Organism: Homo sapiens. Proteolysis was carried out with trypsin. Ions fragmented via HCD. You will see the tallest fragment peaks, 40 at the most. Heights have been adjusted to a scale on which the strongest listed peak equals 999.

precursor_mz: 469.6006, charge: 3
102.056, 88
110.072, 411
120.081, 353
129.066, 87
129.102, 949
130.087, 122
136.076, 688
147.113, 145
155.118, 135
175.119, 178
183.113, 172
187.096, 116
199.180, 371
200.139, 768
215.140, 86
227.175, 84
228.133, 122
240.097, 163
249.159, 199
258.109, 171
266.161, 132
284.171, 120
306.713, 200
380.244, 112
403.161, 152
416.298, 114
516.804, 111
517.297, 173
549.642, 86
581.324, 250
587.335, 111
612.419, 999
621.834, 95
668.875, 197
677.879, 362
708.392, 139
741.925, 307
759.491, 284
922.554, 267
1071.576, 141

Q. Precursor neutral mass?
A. It comes to 1405.780 Da, via (m/z − 1.00728) × 3.

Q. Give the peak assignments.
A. y1 = 175.119 | y3 = 416.298 | y5 = 612.419 | y5++ = 306.713 | y6 = 759.491 | y6++ = 380.244 | y7 = 922.554 | b2 = 228.133 | y8-NH3++ = 517.297 | y9-H2O++ = 581.324 | a2 = 200.139 | int. EQ-H2O = 240.097 | int. EQ = 258.109 | imm. E = 102.056 | imm. F = 120.081 | imm. Y = 136.076

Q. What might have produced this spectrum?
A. NIEQYFPVLKR
Certainty: almost certain
Lower-ranked matches: none close

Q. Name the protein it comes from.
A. UAP56-interacting factor (FYTTD1, Q96QD9), residues 129 to 139.

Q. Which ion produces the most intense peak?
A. The identity of the m/z 612.419 peak is y5: the last 5 residues (PVLKR), charge 1+.

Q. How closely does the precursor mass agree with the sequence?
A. Calc. m/z 469.5979, error +5.8 ppm.